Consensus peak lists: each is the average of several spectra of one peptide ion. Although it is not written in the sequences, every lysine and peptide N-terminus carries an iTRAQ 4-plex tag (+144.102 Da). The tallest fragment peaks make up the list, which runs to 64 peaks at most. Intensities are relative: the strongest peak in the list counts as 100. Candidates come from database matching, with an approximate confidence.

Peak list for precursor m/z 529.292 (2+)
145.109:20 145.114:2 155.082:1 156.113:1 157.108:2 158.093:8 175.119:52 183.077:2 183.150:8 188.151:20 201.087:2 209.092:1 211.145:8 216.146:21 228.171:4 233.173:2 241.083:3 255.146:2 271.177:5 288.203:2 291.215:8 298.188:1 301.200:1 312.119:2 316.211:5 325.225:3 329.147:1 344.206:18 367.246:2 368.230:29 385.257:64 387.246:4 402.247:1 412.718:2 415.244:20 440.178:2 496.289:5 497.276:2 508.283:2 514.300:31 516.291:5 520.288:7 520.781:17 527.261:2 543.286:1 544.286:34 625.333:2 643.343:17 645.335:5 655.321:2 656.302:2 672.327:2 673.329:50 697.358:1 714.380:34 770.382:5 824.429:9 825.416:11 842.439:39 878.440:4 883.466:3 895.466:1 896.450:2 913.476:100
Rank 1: AQAEEPLR (near certain, 99%)
PTMs: only the fixed ones | Formula: C42[13C]3H76N13[15N]O15 | Intensity explained: 80% | Backbone bonds with an ion: 7 of 7 | Order not shown by the fragments: none
Fragment ions: intact tag 145.11, y1-18 157.11, y1-17 158.09, y1 175.12, internal-AE-18 183.08, internal-PL-28 183.15, a1 188.15, internal-AE 201.09, internal-PL 211.15, b1 216.15, y2-17 271.18, y2 288.20, a2 316.21, internal-QAE 329.15, b2 344.21, y3-18 367.25, y3-17 368.23, y3 385.26, a3 387.25, y7-18^2+ 412.72, b3 415.24, y4-18 496.29, y4-17 497.28, y4 514.30, a4 516.29, precursor-18^2+ 520.29, precursor-17^2+ 520.78, b4-17 527.26, b4 544.29, y5-18 625.33, y5 643.34, a5 645.34, b5-18 655.32, b5-17 656.30, b5 673.33, y6-17 697.36, y6 714.38, b6 770.38, y7-18 824.43, y7-17 825.42, y7 842.44, b7 883.47

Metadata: Source organism: Plasmodium falciparum. Fragmentation by HCD.